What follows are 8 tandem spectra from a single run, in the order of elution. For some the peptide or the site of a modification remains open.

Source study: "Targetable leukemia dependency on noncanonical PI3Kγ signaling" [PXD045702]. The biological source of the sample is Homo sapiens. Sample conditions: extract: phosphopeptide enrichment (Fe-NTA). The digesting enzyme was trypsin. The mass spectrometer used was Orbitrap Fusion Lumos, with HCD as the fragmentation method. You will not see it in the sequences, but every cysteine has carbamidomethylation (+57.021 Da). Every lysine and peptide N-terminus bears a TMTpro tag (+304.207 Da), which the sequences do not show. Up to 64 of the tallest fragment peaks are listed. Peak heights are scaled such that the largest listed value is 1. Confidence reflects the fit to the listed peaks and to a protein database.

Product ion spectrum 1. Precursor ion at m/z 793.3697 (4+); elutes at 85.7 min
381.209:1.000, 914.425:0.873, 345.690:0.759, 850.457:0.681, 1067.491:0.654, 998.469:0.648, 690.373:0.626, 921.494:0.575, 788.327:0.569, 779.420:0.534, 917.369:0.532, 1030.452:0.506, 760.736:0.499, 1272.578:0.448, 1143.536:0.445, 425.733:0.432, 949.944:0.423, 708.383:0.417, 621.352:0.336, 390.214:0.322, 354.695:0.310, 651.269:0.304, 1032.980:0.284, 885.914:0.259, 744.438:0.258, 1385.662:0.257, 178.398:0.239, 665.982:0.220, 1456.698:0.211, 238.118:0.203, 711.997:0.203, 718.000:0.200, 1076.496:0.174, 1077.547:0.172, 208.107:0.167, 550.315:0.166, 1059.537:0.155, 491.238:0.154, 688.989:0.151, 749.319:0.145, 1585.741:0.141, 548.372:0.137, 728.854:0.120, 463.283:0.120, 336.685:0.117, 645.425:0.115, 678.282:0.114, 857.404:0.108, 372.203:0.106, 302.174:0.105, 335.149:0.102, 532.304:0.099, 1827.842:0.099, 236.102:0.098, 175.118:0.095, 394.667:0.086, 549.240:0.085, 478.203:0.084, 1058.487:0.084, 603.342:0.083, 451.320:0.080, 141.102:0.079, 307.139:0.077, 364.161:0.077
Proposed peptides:
1) SASASAAASS[Phospho]PAGGGAEALELLEHCGVCR (95%)
Calculated mass: 3169.4494 Da
Mass error: +0.1 ppm
Intensity explained: 60%
Cleavages seen: 22 of 28
Source protein: Transcription intermediary factor 1-beta (TRIM28, Q13263)
Species: Homo sapiens
Termini: one end was not made by the enzyme
Annotated peaks:
y1: 175.118
y2: 335.149
y6++: 394.667
b2: 463.283
y4: 491.238
b3-H2O: 532.304
b3: 550.315
b4-H2O: 603.342
b4: 621.352
y5: 651.269
y19+++: 665.982
b5-H2O: 690.373
b5: 708.383
y12++: 728.854
b6: 779.420
y6: 788.327
b7: 850.457
y15++: 857.404
y16++: 885.914
y17++: 914.425
y7: 917.369
b8: 921.494
y18++: 949.944
y19++: 998.469
y8: 1030.452
y20-H3PO4++: 1032.980
y21-H3PO4++: 1076.496
b10-H3PO4: 1077.547
y9: 1143.536
b11: 1272.578
y11: 1385.662
y12: 1456.698
y17: 1827.842

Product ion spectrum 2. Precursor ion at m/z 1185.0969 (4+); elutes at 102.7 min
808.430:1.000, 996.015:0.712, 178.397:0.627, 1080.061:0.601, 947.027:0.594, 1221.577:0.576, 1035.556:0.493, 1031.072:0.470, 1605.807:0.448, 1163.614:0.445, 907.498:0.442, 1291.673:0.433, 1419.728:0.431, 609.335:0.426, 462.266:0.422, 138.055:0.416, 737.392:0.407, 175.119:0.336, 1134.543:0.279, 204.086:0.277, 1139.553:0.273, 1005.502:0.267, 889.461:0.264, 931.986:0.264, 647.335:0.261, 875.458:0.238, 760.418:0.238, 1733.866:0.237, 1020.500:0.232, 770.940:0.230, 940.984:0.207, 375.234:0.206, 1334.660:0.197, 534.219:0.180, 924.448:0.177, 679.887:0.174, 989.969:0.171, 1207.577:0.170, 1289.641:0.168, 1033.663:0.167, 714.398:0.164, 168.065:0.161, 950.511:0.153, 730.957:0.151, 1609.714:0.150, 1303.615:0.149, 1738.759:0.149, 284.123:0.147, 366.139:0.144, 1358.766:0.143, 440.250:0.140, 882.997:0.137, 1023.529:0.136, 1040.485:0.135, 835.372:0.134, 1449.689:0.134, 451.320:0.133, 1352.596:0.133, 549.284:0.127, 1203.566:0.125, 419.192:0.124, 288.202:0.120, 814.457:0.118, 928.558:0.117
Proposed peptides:
1) KQS[Phospho]VNISLSGCQPAPEGYSPTLQWQQQQVAQFSTVR picked at isotope +1 (90%)
2) KQS[Phospho]VNISLSGCQPAPEGYSPTLQ[Deamidated]WQQQQVAQFSTVR (5%)
Either deamidation, or the instrument picked a heavier isotope.
Calculated mass: 4735.3715 Da
Intensity explained: 59%
Cleavages seen: 17 of 35
Source protein: Gem-associated protein 2 (GEMIN2, O14893)
Species: Homo sapiens
Annotated peaks (best match):
y1: 175.119
int PEG: 284.123
y3: 375.234
int PTLQ: 440.250
y4: 462.266
int PEGYS: 534.219
y5: 609.335
b6++: 679.887
b7-H2O++: 714.398
b8-H3PO4++: 730.957
y6: 737.392
b8-H2O++: 770.940
y7: 808.430
b9-H2O++: 814.457
b11-H3PO4++: 882.997
y8: 907.498
b11++: 931.986
b12-H3PO4++: 947.027
b12++: 996.015
b14-H3PO4++: 1031.072
b4-H3PO4: 1033.663
y9: 1035.556
b14++: 1080.061
y10: 1163.614
y22++: 1289.641
y11: 1291.673
b6: 1358.766
y12: 1419.728
y13: 1605.807
y14: 1733.866

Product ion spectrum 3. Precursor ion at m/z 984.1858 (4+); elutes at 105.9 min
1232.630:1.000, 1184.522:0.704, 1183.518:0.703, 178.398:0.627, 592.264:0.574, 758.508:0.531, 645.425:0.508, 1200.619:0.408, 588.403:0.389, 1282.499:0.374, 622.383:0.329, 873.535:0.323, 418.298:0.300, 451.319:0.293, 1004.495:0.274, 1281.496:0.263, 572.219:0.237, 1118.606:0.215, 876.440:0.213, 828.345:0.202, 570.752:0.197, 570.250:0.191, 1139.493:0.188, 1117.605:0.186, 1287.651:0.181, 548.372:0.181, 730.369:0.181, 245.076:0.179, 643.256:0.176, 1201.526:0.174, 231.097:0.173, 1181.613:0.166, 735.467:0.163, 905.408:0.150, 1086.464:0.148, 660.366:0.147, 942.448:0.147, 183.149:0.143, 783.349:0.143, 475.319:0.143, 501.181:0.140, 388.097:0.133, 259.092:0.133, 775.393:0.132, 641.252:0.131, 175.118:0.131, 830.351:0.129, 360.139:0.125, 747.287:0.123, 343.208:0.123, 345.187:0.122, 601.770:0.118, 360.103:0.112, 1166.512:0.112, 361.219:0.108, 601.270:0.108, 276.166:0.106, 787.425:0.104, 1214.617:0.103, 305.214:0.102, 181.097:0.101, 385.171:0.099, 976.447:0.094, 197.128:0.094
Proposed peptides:
1) LGLGIDEDDPTADDTSAAVTEEMPPLEGDDDTS[Phospho]R picked at isotope +2 (70%)
2) LGLGIDEDDPTADDTSAAVTEEMPPLEGDDDT[Phospho]SR picked at isotope +2 (20%)
Positional isomers that this scan does not fully resolve.
Source protein: Heat shock protein HSP 90-alpha (HSP90AA1, P07900)
Species: Homo sapiens
Annotated peaks (best match):
y1: 175.118
tag ion: 305.214
y3-H3PO4: 345.187
int DED: 360.103
int TEE: 360.139
int DPTA: 385.171
b1: 418.298
b2: 475.319
b3: 588.403
y11-H3PO4++: 592.264
y11++: 641.252
b4: 645.425
y7-H3PO4: 747.287
b5: 758.508
b6: 873.535
y10-H3PO4: 1086.464
b8: 1117.605
b8 isotope: 1118.606
y11-H3PO4: 1183.518
y11-H3PO4 isotope: 1184.522
b9-H2O: 1214.617
b9: 1232.630
y11: 1281.496
y11 isotope: 1282.499

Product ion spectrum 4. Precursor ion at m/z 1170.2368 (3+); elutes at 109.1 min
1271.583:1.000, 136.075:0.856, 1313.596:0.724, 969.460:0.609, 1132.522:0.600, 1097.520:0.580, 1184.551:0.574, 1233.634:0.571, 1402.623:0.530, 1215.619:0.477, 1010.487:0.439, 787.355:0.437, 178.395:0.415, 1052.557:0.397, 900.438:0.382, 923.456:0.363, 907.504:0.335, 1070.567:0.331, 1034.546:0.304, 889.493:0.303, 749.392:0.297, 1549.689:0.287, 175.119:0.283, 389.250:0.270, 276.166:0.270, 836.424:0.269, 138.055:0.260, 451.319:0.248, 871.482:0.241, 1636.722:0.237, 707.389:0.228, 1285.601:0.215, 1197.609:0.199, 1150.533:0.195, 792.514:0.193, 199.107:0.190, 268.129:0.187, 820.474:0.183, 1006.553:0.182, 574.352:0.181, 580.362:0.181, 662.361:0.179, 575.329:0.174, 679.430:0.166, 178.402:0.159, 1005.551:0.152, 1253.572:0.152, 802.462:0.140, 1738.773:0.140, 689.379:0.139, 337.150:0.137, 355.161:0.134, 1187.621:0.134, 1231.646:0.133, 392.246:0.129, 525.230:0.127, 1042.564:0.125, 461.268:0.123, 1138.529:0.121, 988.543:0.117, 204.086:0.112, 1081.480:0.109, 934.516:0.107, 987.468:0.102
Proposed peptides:
1) LENSVSAPEPDIS[Phospho]EEELS[Phospho]PEVIVEK picked at isotope +1 (80%)
2) something unlisted (20%)
Annotated peaks:
y1: 451.319
y2: 580.362
y3: 679.430
y4: 792.514
b6: 934.516
b7: 1005.551
b7 isotope: 1006.553
b9: 1231.646

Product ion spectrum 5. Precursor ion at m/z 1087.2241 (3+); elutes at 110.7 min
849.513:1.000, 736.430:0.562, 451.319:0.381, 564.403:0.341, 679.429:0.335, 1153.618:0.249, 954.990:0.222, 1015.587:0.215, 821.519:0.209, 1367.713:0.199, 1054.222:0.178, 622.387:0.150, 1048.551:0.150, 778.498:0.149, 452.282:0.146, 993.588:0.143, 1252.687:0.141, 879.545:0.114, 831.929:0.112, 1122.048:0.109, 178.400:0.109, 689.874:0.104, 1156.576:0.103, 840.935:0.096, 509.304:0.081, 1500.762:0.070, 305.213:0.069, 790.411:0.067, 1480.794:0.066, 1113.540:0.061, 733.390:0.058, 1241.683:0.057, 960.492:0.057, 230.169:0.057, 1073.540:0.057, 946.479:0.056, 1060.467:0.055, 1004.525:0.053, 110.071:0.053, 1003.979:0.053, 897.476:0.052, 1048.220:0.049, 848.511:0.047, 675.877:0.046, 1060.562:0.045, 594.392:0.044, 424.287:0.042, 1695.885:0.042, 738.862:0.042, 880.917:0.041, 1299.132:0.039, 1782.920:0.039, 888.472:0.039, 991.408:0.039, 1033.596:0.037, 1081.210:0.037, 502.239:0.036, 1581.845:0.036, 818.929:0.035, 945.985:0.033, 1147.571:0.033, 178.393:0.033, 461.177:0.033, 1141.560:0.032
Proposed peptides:
1) FGINIPS[Phospho]PEHSNTIDVCNTVDIK picked at isotope +1 (90%)
Calculated mass: 3257.6289 Da
Intensity explained: 83%
Cleavages seen: 20 of 22
Source protein: E3 ubiquitin-protein ligase MSL2 (MSL2, Q9HCI7)
Species: Homo sapiens
Annotated peaks:
imm(H): 110.071
tag ion: 305.213
a1: 424.287
y1: 451.319
b1: 452.282
b2: 509.304
y2: 564.403
a3: 594.392
b3: 622.387
y3: 679.429
b10-H3PO4++: 689.874
b11-H3PO4++: 733.390
b4: 736.430
b10++: 738.862
y4: 778.498
b12-H3PO4++: 790.411
a5: 821.519
b13-H3PO4++: 840.935
b5: 849.513
y5: 879.545
b13-H2O++: 880.917
b14-H3PO4++: 897.476
b15-H3PO4++: 954.990
y14++: 960.492
y6: 993.588
b15++: 1003.979
b16-H3PO4++: 1004.525
b7-H3PO4: 1015.587
precursor-H3PO4+++: 1054.222
y16++: 1073.540
precursor-NH3+++: 1081.210
b18-H3PO4++: 1141.560
y7: 1153.618
y18-H3PO4++: 1156.576
b9-H3PO4: 1241.683
y8: 1252.687
b21-H3PO4++: 1299.132
y9: 1367.713
y10: 1480.794
y11: 1581.845
y12: 1695.885
y13: 1782.920

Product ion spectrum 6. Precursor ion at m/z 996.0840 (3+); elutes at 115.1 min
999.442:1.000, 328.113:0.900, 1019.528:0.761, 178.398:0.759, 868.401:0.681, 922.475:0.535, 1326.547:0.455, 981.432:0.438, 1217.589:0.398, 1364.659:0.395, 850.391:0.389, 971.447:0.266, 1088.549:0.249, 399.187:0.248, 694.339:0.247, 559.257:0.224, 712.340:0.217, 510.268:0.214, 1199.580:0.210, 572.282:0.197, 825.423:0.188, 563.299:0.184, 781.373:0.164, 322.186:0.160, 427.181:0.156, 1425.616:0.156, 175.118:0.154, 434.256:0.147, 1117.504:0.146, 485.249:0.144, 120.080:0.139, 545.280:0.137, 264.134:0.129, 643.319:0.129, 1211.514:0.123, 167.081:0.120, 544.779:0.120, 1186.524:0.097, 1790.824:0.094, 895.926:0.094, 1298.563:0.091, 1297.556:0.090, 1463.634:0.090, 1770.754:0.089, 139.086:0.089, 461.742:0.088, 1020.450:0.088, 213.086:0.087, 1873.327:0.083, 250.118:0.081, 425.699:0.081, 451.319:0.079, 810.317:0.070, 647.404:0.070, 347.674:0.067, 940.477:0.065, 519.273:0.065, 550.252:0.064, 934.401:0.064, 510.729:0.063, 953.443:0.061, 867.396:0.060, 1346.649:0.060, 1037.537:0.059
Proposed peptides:
1) EEMSSMPDDVFES[Phospho]PPLS[Phospho]ASYFR picked at isotope +1 (99%)
Calculated mass: 2984.2223 Da
Intensity explained: 69%
Cleavages seen: 17 of 21
Source protein: Inactive rhomboid protein 2 (RHBDF2, Q6PJF5)
Species: Homo sapiens
Annotated peaks:
imm(F): 120.080
y1: 175.118
int PD: 213.086
y2: 322.186
int PDD: 328.113
int PDDV: 427.181
b1: 434.256
y8-H3PO4++: 461.742
y3: 485.249
y9-H3PO4++: 510.268
y8++: 510.729
y9-H2O++: 550.252
y9++: 559.257
b2: 563.299
y4: 572.282
y5: 643.319
b3: 694.339
y6-H3PO4: 712.340
b4: 781.373
y6: 810.317
y7-H3PO4: 825.423
b5-H2O: 850.391
b5: 868.401
y8-H3PO4: 922.475
a6: 971.447
b6-H2O: 981.432
b6: 999.442
y9-H3PO4: 1019.528
y8: 1020.450
y9: 1117.504
y10-H3PO4: 1186.524
b8: 1211.514
b9: 1326.547
b10: 1425.616
b13-H3PO4: 1770.754

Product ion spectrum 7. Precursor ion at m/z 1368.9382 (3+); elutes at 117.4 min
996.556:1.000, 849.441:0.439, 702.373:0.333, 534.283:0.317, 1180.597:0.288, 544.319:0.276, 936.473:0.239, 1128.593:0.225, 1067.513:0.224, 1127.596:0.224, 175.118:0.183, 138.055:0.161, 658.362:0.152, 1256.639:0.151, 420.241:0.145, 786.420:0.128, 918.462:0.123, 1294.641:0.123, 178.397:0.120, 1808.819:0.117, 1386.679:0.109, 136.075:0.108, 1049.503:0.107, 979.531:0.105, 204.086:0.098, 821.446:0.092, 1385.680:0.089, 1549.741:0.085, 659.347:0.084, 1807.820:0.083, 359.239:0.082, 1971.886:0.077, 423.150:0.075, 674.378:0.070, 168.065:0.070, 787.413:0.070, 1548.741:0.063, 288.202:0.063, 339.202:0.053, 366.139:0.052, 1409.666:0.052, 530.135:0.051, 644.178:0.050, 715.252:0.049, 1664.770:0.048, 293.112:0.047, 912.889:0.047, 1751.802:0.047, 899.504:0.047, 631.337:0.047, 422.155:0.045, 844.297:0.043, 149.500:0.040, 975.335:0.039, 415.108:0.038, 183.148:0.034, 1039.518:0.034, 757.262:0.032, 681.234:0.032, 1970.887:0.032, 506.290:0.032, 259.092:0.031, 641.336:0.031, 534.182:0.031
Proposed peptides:
1) DNPAFSMLNDS[Phospho]DDDVIYGSDYEEMPLQNGQAIR picked at isotope +1 (95%)
Calculated mass: 4102.7774 Da
Intensity explained: 84%
Cleavages seen: 24 of 32
Source protein: Transmembrane protein 181 (TMEM181, Q9P2C4)
Species: Homo sapiens
Annotated peaks:
imm(Y): 136.075
y1: 175.118
int EE: 259.092
y2: 288.202
int YE: 293.112
int PLQ: 339.202
y3: 359.239
b1: 420.241
int YEE: 422.155
int YGSD: 423.150
a2: 506.290
b2: 534.283
y5: 544.319
b3: 631.337
y6-NH3: 641.336
y6: 658.362
a4: 674.378
b4: 702.373
y7: 786.420
a5: 821.446
b5: 849.441
y8: 899.504
b6-H2O: 918.462
b6: 936.473
y9-NH3: 979.531
y9: 996.556
a7: 1039.518
b7-H2O: 1049.503
b7: 1067.513
y10: 1127.596
y10 isotope: 1128.593
b8: 1180.597
y11: 1256.639
b9: 1294.641
y12: 1385.680
y12 isotope: 1386.679
b10: 1409.666
y13: 1548.741
y13 isotope: 1549.741
y16: 1807.820
y16 isotope: 1808.819
y17: 1970.887
y17 isotope: 1971.886

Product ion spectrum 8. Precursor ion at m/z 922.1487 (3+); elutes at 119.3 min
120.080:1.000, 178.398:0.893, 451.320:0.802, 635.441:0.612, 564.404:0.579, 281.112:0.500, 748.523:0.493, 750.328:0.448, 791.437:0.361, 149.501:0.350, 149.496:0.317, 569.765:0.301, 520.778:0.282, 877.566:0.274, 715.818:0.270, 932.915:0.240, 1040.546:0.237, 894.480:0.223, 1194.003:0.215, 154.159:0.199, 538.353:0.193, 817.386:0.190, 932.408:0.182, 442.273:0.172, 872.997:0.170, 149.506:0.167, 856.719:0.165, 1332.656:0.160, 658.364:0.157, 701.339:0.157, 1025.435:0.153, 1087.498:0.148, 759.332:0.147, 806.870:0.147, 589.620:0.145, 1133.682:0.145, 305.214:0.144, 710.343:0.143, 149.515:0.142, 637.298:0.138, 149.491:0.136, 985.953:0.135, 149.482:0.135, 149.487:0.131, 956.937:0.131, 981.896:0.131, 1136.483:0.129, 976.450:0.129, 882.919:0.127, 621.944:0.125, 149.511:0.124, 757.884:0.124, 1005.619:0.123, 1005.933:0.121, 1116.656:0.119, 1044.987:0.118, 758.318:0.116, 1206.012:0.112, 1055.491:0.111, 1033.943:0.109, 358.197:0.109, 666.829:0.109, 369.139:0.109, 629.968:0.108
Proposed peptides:
1) HS[Phospho]FGPLDYESLQQELALK picked at isotope +1 (99%)
Calculated mass: 2762.4177 Da
Intensity explained: 47%
Cleavages seen: 11 of 17
Source protein: Isoform 3 of Glutaminase kidney isoform, mitochondrial (GLS, O94925-3)
Species: Homo sapiens
Annotated peaks:
imm(F): 120.080
tag ion: 305.214
b4-H3PO4++: 358.197
b1: 442.273
y1: 451.320
b7-H3PO4++: 520.778
y2: 564.404
b7++: 569.765
y3: 635.441
b3-H3PO4: 658.364
b9-H3PO4++: 666.829
b10-H3PO4++: 710.343
b9++: 715.818
y4: 748.523
b10-H2O++: 750.328
b10++: 759.332
b11-H2O++: 806.870
y5: 877.566
y6: 1005.619
b7-H3PO4: 1040.546
y7-NH3: 1116.656
y7: 1133.682
b9-H3PO4: 1332.656